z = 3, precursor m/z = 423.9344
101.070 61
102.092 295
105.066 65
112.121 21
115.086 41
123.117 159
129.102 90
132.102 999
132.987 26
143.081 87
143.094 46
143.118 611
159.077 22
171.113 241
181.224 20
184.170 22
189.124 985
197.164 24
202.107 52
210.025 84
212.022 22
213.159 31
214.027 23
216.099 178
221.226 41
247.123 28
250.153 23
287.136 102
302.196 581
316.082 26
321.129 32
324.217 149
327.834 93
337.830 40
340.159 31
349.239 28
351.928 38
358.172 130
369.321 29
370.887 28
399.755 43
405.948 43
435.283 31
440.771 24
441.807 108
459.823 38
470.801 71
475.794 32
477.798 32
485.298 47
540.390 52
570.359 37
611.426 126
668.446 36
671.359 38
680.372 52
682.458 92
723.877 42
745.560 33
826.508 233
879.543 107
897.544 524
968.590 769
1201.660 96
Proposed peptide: KKLVAASQAALGL (confident, 99%)
PTMs: none
Molecular formula: C57H104N16O16
Mass error: -0.2 ppm
Backbone bonds with an ion: 8 of 12
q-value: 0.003
From protein: Albumin (ALB, P02768)
Position in protein: 597-609
Organism: Homo sapiens
Order taken from the database: L3-A5, S7-Q8
Assigned peaks: 132.102 y(1); 189.124 y(2); 968.590 b(10); 897.544 b(9); 171.113 y(2)-H2O; 826.508 b(8); 216.099 int SQ; 358.172 int AASQ; 611.426 b(6); 879.543 b(9)-H2O; 287.136 int ASQ; 129.102 b(2)++; 143.081 int AA; 101.070 Imm-Q; 540.390 b(5); 115.086 int AA-CO; 475.794 b(10)-H2O++; 213.159 int LV; 440.771 b(9)-NH3++; 159.077 int AS

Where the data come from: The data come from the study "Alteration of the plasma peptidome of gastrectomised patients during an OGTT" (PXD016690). The sample is from Homo sapiens. Recorded for this sample: material: blood plasma; extract: acetonitrile precipitation and HLB solid-phase extraction (peptides). No protease was added before measurement. The measurements were made on Q Exactive.